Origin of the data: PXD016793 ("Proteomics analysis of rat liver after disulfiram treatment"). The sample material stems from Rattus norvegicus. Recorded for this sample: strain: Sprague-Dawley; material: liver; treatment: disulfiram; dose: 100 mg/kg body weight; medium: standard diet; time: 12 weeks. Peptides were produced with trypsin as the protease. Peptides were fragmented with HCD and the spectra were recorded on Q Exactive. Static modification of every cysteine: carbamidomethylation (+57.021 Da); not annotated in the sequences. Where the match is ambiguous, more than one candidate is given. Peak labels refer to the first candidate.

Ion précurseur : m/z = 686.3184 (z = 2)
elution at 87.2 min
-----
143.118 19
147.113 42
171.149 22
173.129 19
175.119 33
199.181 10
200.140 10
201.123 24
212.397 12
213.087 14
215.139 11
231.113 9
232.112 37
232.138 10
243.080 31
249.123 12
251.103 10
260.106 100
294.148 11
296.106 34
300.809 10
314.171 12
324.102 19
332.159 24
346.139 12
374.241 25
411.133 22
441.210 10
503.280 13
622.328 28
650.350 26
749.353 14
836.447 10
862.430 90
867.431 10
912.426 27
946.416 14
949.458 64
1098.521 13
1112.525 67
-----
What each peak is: y(1) 147.113, y(3) 374.241, y(4) 503.280, y(5) 650.350, y(7) 862.430, y(8) 949.458, y(9) 1112.525, b(2) 260.106, a(2) 232.112, int. PD 213.087, int. YS 251.103, int. CY-CO 296.106, int. CY 324.102, int. CYS 411.133
Best match: VCYSPDFENLK 99%
Mass error: +3.3 ppm
Bonds covered: 7 of 10
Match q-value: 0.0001